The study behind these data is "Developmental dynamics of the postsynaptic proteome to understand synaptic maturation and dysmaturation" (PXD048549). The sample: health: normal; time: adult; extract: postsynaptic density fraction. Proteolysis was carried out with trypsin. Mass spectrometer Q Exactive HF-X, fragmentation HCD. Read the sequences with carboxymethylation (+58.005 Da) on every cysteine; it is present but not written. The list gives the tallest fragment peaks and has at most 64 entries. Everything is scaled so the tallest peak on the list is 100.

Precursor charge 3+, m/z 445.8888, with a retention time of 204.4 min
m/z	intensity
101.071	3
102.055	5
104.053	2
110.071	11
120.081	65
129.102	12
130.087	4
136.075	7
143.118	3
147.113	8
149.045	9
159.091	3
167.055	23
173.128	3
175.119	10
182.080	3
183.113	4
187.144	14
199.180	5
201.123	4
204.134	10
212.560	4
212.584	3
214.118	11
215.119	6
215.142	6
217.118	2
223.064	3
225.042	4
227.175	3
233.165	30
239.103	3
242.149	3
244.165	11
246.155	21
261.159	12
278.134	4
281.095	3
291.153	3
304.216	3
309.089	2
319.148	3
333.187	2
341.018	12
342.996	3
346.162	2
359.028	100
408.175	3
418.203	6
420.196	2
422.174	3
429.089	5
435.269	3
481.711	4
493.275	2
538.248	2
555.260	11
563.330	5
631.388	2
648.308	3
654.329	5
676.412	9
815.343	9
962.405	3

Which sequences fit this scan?
#1 FLLFCVHGDAR (confidence 0.99)

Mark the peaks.
H immonium at 110.071 | F immonium at 120.081 | y1 at 175.119 | a2 at 233.165 | y2 at 246.155 | b2 at 261.159 | y5 2+ at 278.134 | y7 2+ at 408.175 | y4 at 418.203 | internal LFC at 422.174 | y8 2+ at 481.711 | y9 2+ at 538.248 | y5 at 555.260 | y6 at 654.329 | y7 at 815.343 | y8 at 962.405

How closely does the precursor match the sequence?
We calculate m/z 445.8887, so the error is +0.3 ppm.

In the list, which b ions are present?
b2.